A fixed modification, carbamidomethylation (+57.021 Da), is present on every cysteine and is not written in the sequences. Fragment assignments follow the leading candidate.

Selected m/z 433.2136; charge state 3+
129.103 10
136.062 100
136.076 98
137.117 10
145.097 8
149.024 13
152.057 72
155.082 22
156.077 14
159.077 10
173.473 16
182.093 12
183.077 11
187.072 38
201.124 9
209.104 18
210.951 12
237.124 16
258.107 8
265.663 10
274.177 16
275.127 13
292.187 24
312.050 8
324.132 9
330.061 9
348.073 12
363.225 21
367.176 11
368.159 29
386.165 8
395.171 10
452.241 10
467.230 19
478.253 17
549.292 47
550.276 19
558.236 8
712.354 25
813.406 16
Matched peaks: 292.187 y2 | 363.225 y3 | 478.253 y4 | 549.292 y5 | 712.354 y6 | 813.406 y7 | 386.165 b4 | 137.117 y1-H2O | 274.177 y2-H2O | 182.093 b2-H2O | 183.077 b2-NH3 | 368.159 b4-H2O | 467.230 b5-H2O | 258.107 int(AGE) | 324.132 int(DAH) | 395.171 int(ADAH) | 136.076 imm. Y
Interpretation: QAGEVTYADAHK(+8.01)
Confidence: high
PTMs: a heavy SILAC label on K12
Calculated mass: 1296.6190 Da
Precursor mass error: -0.0 ppm
Intensity explained: 45%
Backbone bonds with an ion: 7 of 11
Order taken from the database: Q1-E4, H11-K12

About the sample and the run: Sample species: Homo sapiens. Analysis was carried out on Orbitrap Fusion.